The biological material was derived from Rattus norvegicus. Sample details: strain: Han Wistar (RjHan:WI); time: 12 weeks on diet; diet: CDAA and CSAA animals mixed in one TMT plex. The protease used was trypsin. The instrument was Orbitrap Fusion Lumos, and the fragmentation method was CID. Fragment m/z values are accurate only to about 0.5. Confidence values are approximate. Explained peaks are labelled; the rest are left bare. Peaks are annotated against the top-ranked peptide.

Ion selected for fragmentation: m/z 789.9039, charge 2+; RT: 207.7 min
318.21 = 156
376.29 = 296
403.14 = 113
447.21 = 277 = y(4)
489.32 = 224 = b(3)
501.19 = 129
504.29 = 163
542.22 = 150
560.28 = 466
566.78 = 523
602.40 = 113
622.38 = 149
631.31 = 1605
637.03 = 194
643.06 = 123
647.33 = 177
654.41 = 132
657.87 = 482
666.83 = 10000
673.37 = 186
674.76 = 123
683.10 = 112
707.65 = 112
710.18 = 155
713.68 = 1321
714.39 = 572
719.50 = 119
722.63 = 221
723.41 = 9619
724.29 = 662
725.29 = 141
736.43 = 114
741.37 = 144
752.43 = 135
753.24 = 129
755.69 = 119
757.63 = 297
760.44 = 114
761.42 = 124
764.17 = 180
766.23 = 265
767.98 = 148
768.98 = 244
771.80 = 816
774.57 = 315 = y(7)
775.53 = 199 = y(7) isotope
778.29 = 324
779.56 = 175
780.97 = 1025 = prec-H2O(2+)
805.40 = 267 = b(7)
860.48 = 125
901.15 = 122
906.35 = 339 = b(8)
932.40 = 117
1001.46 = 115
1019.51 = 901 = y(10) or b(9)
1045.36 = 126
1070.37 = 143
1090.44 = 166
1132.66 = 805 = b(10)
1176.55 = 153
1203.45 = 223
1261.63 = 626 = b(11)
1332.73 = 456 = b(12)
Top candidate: (+229.16)-DGSASGTTLLEALD
Confidence: probable
Theoretical neutral mass: 1577.7987 Da; Backbone bonds with an ion: 6 of 13; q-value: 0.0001; Peptide ends: one end was not made by the enzyme